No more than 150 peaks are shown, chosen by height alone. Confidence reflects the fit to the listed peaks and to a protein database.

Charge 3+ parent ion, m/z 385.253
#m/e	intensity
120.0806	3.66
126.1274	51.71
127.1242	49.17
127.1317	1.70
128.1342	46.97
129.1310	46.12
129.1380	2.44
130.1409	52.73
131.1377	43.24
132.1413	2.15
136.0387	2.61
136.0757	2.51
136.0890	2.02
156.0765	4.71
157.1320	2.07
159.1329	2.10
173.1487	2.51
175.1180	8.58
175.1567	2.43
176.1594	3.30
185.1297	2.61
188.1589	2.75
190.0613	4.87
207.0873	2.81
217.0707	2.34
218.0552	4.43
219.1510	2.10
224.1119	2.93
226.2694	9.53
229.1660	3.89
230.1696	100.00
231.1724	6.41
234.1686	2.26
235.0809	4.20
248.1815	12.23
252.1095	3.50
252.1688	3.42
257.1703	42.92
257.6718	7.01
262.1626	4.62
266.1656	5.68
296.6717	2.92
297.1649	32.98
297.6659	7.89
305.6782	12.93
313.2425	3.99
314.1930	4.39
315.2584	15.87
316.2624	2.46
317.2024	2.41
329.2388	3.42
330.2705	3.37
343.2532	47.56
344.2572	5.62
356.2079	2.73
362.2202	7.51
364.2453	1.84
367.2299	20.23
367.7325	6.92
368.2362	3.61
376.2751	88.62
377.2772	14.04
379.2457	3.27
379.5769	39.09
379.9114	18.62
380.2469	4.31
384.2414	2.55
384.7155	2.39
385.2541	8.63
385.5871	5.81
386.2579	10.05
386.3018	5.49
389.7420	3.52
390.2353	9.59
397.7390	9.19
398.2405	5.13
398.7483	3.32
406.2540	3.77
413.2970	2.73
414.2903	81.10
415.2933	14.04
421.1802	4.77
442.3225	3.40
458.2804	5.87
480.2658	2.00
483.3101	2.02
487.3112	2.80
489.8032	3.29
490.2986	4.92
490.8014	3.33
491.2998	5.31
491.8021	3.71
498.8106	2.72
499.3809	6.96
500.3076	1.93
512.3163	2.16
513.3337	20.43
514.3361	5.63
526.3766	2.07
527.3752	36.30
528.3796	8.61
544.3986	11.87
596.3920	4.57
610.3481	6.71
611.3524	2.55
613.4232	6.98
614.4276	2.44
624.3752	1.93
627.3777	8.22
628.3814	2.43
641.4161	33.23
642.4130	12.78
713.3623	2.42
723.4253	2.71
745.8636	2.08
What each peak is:
ion	m/z
y1 +K[+229.1629]	376.2751
y2 +H	513.3337
y2++	257.1703
y4 +GG	627.3777
y4++	314.1930
y6++ +LA	406.2540
b1 +[+229.1629]-L	343.2532
b3 +LA	527.3752
b5 +GG	641.4161
b6++ +H	389.7420
y4-NH3	610.3481
y4-NH3++	305.6782
y6-NH3++	397.7390
a1	315.2584
a3	499.3809
a5	613.4232
precursor-H2O+++	379.2457
precursor-NH3+++	379.5769
precursor+++	385.2541
int(LA-CO)	157.1320
int(LA)	185.1297
int(GGH)	252.1095
whole tag	230.1696
reporter	126.1274
reporter	127.1242
reporter	127.1317
reporter	128.1342
reporter	129.1310
reporter	129.1380
reporter	130.1409
reporter	131.1377
reporter M+1	132.1413
whole tag M+1	231.1724
y2++ M+1	257.6718
a1 M+1	316.2624
b1 M+1	344.2572
y1 M+1	377.2772
precursor-NH3+++ M+1	379.9114
precursor-NH3+++ M+2	380.2469
precursor+++ M+1	385.5871
y6-NH3++ M+1	398.2405
y2 M+1	514.3361
b3 M+1	528.3796
y4-NH3 M+1	611.3524
a5 M+1	614.4276
y4 M+1	628.3814
Sequence: [+229.1629]-LLAGGHK[+229.1629] [about even]; [+229.1629]-LIAGGHK[+229.1629] [about even]
I/L variants: identical fragment masses.
Neutral mass: 1152.737 Da

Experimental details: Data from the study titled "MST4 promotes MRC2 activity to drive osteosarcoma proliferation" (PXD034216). Sampled organism(s): Homo sapiens. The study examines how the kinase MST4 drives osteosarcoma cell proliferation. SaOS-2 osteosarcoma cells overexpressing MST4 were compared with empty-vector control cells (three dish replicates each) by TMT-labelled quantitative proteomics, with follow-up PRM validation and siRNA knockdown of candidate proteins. Sample conditions: strain: SaOS-2; material: osteosarcoma cells; tmt mix: MST4 overexpression and empty vector control, three replicates each. The protein sample was treated with trypsin for digestion. Data were collected with HCD fragmentation on Orbitrap Fusion.